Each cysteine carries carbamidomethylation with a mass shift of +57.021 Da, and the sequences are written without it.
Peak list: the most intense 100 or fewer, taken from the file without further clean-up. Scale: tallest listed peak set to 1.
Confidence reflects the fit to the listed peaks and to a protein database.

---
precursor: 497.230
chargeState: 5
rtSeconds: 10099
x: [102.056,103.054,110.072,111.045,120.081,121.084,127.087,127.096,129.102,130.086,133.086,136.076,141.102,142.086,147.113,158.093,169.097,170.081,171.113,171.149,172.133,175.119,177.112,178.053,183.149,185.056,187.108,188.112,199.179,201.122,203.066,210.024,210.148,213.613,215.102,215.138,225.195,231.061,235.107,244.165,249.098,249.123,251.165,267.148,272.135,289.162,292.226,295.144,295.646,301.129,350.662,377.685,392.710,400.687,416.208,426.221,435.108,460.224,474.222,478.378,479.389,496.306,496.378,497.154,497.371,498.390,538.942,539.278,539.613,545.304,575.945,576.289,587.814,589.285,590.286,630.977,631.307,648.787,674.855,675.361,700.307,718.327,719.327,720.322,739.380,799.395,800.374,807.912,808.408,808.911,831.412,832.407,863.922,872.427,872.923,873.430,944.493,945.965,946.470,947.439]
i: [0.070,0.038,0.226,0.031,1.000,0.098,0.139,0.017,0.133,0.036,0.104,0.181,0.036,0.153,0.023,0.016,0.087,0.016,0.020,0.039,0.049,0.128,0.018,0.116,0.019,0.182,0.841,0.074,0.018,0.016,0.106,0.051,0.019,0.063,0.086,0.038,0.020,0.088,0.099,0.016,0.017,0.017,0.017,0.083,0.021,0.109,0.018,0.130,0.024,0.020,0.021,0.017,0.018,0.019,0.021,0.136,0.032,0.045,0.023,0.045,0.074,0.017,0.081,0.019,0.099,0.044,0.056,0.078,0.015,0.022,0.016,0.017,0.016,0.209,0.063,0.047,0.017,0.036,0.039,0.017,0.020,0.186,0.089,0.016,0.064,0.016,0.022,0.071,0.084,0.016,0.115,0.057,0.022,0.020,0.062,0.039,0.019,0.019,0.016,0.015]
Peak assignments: 175.119 y1 +R, 289.162 y2 +N, 426.221 y3 +H, 213.613 y3^2, 589.285 y4 +Y, 295.144 y4^2, 718.327 y5 +E, 831.412 y6 +L, 416.208 y6^2, 944.493 y7 +L, 674.855 y10^2 +RTF, 739.380 y11^2 +E, 807.912 y12^2 +H, 538.942 y12^3, 872.427 y13^2 +E, 945.965 y14^2 +F, 630.977 y14^3, 215.102 b2 +DV, 947.439 b15^2, 158.093 y1-17, 272.135 y2-17, 700.307 y5-18, 350.662 y5-18^2, 799.395 y12-17^2, 863.922 y13-17^2, 187.108 a2, 203.066 internal DD-28, 231.061 internal DD, 249.123 internal TF, 301.129 internal YH, 102.056 immonium E, 110.072 immonium H, 120.081 immonium F, 136.076 immonium Y, 121.084 immonium F iso1, 188.112 a2 iso1, 295.646 y4^2 iso1, 539.278 y12^3 iso1, 539.613 y12^3 iso2, 590.286 y4 iso1, 631.307 y14^3 iso1, 675.361 y10^2 iso1, 719.327 y5 iso1, 808.408 y12^2 iso1, 808.911 y12^2 iso2, 946.470 y14^2 iso1
Proposed sequence: DVDDFFEHERTFLLEYHNR
Match confidence: 0.90
Close rivals: none
PTMs: none
Matched intensity: 66%
Neutral mass: 2481.114 Da

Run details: The origin of the sample is Homo sapiens. Peptides were generated by digestion with trypsin. Fragmented using HCD.